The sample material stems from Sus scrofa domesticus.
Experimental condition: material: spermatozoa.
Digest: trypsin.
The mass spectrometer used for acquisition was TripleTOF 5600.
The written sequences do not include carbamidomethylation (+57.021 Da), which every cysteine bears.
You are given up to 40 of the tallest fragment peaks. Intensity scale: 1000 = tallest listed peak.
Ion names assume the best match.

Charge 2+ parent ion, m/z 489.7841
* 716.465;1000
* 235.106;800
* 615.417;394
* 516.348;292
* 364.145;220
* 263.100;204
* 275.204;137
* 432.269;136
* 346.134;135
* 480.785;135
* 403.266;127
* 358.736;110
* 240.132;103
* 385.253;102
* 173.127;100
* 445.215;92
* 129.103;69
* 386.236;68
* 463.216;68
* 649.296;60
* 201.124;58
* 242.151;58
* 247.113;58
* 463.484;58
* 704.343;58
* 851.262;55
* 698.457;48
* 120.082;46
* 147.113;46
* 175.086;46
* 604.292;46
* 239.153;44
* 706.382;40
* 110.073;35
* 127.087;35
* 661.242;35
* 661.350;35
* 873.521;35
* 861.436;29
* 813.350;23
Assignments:
ion	m/z
y1	147.113
y2	275.204
y3	403.266
y4	516.348
y5	615.417
y6	716.465
y6 2+	358.736
y7 2+	432.269
b2	263.100
b3	364.145
b4	463.216
y1-H2O	129.103
y3-H2O	385.253
y3-NH3	386.236
y6-H2O	698.457
b3-H2O	346.134
a2	235.106
precursor-H2O 2+	480.785
internal-TV-CO	173.127
internal-TV	201.124
internal-LQ	242.151
F immonium	120.082
Shortlist:
1. DFTVLQKK (99%)
PTMs: none; Precursor mass error: -1.0 ppm; Intensity explained: 83%; Bonds covered: 7 of 7; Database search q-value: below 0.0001; Observed mass: 977.554 Da